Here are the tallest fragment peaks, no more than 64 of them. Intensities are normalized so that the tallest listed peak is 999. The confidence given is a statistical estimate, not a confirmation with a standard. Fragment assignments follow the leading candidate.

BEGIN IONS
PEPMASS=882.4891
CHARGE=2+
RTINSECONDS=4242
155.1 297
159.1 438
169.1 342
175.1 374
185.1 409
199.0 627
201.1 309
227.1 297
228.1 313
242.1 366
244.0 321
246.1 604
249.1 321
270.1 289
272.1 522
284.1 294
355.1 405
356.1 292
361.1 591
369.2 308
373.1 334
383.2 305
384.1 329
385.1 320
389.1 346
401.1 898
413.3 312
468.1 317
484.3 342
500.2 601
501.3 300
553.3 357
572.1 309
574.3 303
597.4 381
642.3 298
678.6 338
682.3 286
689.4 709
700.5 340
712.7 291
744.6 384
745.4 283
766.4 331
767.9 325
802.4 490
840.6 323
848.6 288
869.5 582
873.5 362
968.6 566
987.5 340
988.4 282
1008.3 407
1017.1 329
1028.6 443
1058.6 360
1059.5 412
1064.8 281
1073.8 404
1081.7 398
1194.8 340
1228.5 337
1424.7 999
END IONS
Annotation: 185.1 is y1, 484.3 is y3, 597.4 is y4, 840.6 is y6, 1028.6 is y8, 1228.5 is y10, 1424.7 is y12, 712.7 is y12++, 227.1 is b2, 199.0 is a2, 873.5 is prec-H2O++, 159.1 is Imm-W
Peptide: LLIPVAEGMNEIWLR(+10.01)
Confidence: high
Competing matches: none in contention
Modifications: a heavy SILAC label on R15; Formula: C75[13C]6H132N16[15N]4O21S; Calculated mass: 1762.9679 Da; From protein: Fermitin family homolog 2 (FERMT2, Q96AC1); Location: 443-457; Taxon: Homo sapiens; Observed mass: 1762.964 Da; Stretches of unproven order: P4-V5, A6-E7, G8-M9, N10-E11, W13-L14

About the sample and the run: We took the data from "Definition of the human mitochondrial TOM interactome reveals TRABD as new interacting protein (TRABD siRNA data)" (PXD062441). The specimen is from Homo sapiens. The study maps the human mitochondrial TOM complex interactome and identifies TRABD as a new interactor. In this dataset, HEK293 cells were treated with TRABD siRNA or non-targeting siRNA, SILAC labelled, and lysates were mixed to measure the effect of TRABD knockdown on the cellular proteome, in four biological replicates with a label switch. Experimental condition: strain: HEK293 Flp-In T-REx; material: whole cell lysate; medium: SILAC DMEM high glucose with 10% dialyzed FBS; time: 72 h after siRNA transfection; silac mix: TRABD siRNA versus non-targeting siRNA. For digestion, trypsin was used. Instrument: Orbitrap Ascend (fragmentation by HCD). The fragment scans are low resolution (about ±0.5 m/z).